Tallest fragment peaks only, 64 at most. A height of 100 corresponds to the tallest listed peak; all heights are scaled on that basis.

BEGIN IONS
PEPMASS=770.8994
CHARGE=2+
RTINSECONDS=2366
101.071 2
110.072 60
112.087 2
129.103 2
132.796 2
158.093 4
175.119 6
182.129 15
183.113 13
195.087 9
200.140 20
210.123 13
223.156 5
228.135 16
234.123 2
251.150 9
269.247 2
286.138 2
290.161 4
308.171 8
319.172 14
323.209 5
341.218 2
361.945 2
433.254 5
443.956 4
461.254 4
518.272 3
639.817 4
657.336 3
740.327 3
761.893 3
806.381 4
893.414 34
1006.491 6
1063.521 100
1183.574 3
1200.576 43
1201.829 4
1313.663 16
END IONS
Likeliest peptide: QVLHGISMQVESGR - 99%
Molecular formula: C64H109N21O21S
Precursor mass error: +1.0 ppm
From protein: ABC transporter ATP-binding protein (FUT82_10525, A0A0B7GYV7)
Residues: 18-31
Neutral mass: 1539.784 Da
Order taken from the database: Q1-V2, M8-E11, S12-G13
Peak annotations: 101.071 -> a_1, 110.072 -> immonium H, 112.087 -> immonium R-NH3, 158.093 -> y_1-NH3, 175.119 -> y_1, 195.087 -> int(HG), 200.140 -> a_2, 210.123 -> b_2-H2O, 223.156 -> int(LH-CO), 228.135 -> b_2, 251.150 -> int(LH), 308.171 -> int(LHG), 319.172 -> y_3, 323.209 -> b_3-H2O, 341.218 -> b_3, 461.254 -> b_4-NH3, 518.272 -> b_5-NH3, 657.336 -> y_12²⁺, 761.893 -> precursor-H2O²⁺, 806.381 -> y_7, 893.414 -> y_8, 1006.491 -> y_9, 1063.521 -> y_10, 1200.576 -> y_11, 1313.663 -> y_12

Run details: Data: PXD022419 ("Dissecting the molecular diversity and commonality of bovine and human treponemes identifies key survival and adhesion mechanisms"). Sample details: material: cell pellet. The protease here was trypsin. Note that the instrument was Q Exactive.